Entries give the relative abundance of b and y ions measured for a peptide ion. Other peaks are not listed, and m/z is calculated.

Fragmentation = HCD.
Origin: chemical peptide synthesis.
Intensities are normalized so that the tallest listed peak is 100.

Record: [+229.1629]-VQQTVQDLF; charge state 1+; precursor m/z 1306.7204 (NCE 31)
329.239 20 b(1)
457.297 26 b(2)
522.256 1 y(4)
585.356 33 b(3)
686.403 57 b(4)
785.472 45 b(5)
913.530 26 b(6)
978.489 2 y(8)
1028.557 100 b(7)
1141.641 27 b(8)

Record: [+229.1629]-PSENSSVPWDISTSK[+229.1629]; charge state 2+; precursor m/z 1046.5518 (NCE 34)
376.276 32 y(1)
414.255 12 b(2)
463.308 31 y(2)
543.298 24 b(3)
564.355 24 y(3)
651.387 45 y(4)
657.341 20 b(4)
744.373 18 b(5)
764.472 62 y(5)
831.405 67 b(6)
879.498 15 y(6)
930.473 100 b(7)
1027.526 3 b(8)
1065.578 4 y(7)
1162.631 98 y(8)
1213.605 3 b(9)
1261.699 6 y(9)
1328.632 22 b(10)
1348.731 4 y(10)
1435.763 4 y(11)
1441.716 5 b(11)
1528.748 3 b(12)
1549.806 2 y(12)

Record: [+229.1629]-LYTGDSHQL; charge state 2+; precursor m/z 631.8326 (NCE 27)
260.160 14 y(2)
343.254 1 b(1)
397.219 6 y(3)
484.251 17 y(4)
502.256 29 b(7) 2+
506.318 2 b(2)
566.285 100 b(8) 2+
607.365 2 b(3)
664.387 2 b(4)
757.348 1 y(7)
779.414 28 b(5)
866.446 17 b(6)
1003.505 19 b(7)

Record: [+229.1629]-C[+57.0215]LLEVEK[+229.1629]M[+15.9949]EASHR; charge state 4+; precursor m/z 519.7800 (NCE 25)
175.119 17 y(1)
390.201 17 b(1)
444.569 33 y(9) 3+
470.247 33 y(4)
503.285 100 b(2)
552.295 67 y(7) 2+
599.290 17 y(5)
616.369 50 b(3)
616.816 83 y(8) 2+
665.894 33 b(7) 2+
666.351 67 y(9) 2+
730.872 67 y(10) 2+
745.412 100 b(4)
844.480 17 b(5)

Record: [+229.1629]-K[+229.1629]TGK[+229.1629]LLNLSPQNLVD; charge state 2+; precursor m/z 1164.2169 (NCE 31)
460.240 2 y(4)
587.428 9 b(1)
685.352 32 y(6)
688.476 5 b(2)
721.987 23 b(7) 2+
772.384 6 y(7)
778.529 37 b(8) 2+
822.045 81 b(9) 2+
870.571 3 b(10) 2+
934.600 29 b(11) 2+
991.622 83 b(12) 2+
1048.164 100 b(13) 2+
1097.698 88 b(14) 2+
1102.755 6 b(4)
1215.839 6 b(5)
1328.923 10 b(6)
1442.966 7 b(7)
1556.050 9 b(8)
1643.082 18 b(9)

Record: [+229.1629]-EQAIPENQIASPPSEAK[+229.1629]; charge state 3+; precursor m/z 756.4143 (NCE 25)
376.276 3 y(1)
380.724 7 y(5) 2+
429.250 100 y(6) 2+
447.313 5 y(2)
472.766 9 y(7) 2+
558.308 4 b(3)
576.355 1 y(3)
663.387 4 y(4)
671.393 75 b(4)
750.399 11 y(12) 2+
760.440 17 y(5)
798.925 4 y(13) 2+
857.493 49 y(6)
897.488 4 b(6)
944.525 16 y(7)
1011.531 4 b(7)
1015.562 17 y(8)
1128.646 3 y(9)
1139.589 7 b(8)
1252.673 4 b(9)
1323.711 3 b(10)
1410.743 8 b(11)

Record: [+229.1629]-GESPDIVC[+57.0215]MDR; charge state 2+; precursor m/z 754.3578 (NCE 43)
175.119 96 y(1)
287.192 18 b(1)
290.146 7 y(2)
416.234 35 b(2)
421.186 9 y(3)
503.266 26 b(3)
581.217 8 y(4)
680.285 6 y(5)
715.346 100 b(5)
793.370 32 y(6)
828.430 19 b(6)
908.396 2 y(7)
927.498 6 b(7)
1005.449 6 y(8)
1092.481 6 y(9)

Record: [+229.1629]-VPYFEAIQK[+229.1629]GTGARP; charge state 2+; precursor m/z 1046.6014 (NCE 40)
329.239 100 b(1)
400.230 7 y(4)
426.291 4 b(2)
501.278 4 y(5)
558.299 7 y(6)
833.959 9 y(13) 2+
865.466 5 b(5)
882.486 32 y(14) 2+
915.557 7 y(7)
1043.616 9 y(8)
1156.700 7 y(9)
1227.737 15 y(10)
1356.780 10 y(11)
1666.911 8 y(13)
1763.964 30 y(14)

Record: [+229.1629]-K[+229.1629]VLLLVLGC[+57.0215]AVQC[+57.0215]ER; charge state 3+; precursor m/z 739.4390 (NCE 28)
175.119 6 y(1)
294.218 2 b(1) 2+
304.162 2 y(2)
343.752 3 b(2) 2+
346.163 4 y(5) 2+
400.294 13 b(3) 2+
456.836 23 b(4) 2+
461.697 4 y(7) 2+
464.192 5 y(3)
490.208 2 y(8) 2+
513.378 53 b(5) 2+
546.750 4 y(9) 2+
562.912 100 b(6) 2+
592.251 11 y(4)
596.284 1 y(10) 2+
619.454 75 b(7) 2+
647.965 23 b(8) 2+
691.319 9 y(5)
727.980 8 b(9) 2+
762.356 8 y(6)
763.499 15 b(10) 2+
799.581 2 b(3)
813.033 9 b(11) 2+
877.062 3 b(12) 2+
922.387 9 y(7)
957.078 2 b(13) 2+
979.408 32 y(8)
1021.599 3 b(14) 2+
1025.749 2 b(5)
1092.492 17 y(9)
1124.817 2 b(6)
1191.561 4 y(10)
1304.645 3 y(11)

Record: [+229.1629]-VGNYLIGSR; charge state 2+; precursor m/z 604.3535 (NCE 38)
175.119 81 y(1)
262.151 48 y(2)
319.172 19 y(3)
329.239 40 b(1)
386.260 12 b(2)
432.257 21 y(4)
500.303 51 b(3)
545.341 11 y(5)
663.366 100 b(4)
708.404 6 y(6)
776.450 99 b(5)
822.447 11 y(7)
879.468 70 y(8)
889.534 28 b(6)
946.556 20 b(7)
1033.588 19 b(8)

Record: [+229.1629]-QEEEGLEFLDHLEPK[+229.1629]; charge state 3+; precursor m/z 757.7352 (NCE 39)
120.081 18 Imm-F
358.229 8 b(1)
376.276 21 y(1)
426.761 8 y(5) 2+
473.328 100 y(2)
484.274 1 y(6) 2+
487.271 7 b(2)
602.371 20 y(3)
616.314 7 b(3)
715.455 14 y(4)
745.357 7 b(4)
778.875 6 b(11) 2+
802.378 17 b(5)
835.417 1 b(12) 2+
852.514 4 y(5)
899.938 2 b(13) 2+
915.462 10 b(6)
967.541 2 y(6)
1044.505 17 b(7)
1191.573 6 b(8)
1304.657 2 b(9)
1419.684 5 b(10)